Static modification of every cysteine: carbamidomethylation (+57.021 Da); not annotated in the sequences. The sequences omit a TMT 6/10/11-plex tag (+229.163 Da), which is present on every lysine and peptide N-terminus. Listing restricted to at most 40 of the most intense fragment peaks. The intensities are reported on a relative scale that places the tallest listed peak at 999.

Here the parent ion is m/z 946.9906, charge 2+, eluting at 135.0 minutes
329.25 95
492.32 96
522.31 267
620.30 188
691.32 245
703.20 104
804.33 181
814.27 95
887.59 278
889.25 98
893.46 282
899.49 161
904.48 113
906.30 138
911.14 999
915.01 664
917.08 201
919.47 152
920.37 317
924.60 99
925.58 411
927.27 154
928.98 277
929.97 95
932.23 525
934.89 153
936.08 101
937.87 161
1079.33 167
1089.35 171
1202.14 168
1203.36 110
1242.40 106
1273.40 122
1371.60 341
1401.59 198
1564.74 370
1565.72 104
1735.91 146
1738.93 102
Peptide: VYGAAIQFYEPYSR
How sure: secure
Elemental formula: C87[13C]4H130N19[15N]O24 | Mass error: -0.3 ppm | Bonds covered: 7 of 13 | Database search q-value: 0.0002 | Protein match: DENN domain-containing protein 4C (DENND4C, Q5VZ89) | Residues: 268-281 | Protein's organism: Homo sapiens | Order taken from the database: G3-A4, Q7-F8, Y9-E10, P11-R14
Ion assignments:
522.31,y4
814.27,y6
1089.35,y8
1273.40,y10
1401.59,y12
1564.74,y13
329.25,b1
492.32,b2
620.30,b4
691.32,b5
804.33,b6
1371.60,b10
904.48,a7
937.87,parent-H2O 2+
1565.72,y13 isotope

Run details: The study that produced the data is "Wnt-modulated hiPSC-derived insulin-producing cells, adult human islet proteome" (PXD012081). The sample derives from Homo sapiens. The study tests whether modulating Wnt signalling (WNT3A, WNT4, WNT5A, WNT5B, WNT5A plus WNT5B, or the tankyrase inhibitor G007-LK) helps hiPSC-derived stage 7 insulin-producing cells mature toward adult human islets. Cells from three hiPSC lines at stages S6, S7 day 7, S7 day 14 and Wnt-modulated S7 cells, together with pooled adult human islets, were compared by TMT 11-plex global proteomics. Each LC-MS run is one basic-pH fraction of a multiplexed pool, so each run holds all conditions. Sample conditions: run type: fraction series; material: hiPSC-derived pancreatic endocrine cells and adult pancreatic islets (mixed in TMT pool); extract: basic pH reversed-phase peptide fraction. For digestion, trypsin was used. Recorded with CID fragmentation (instrument: Orbitrap Fusion). Expect fragment mass errors of up to 0.5 m/z.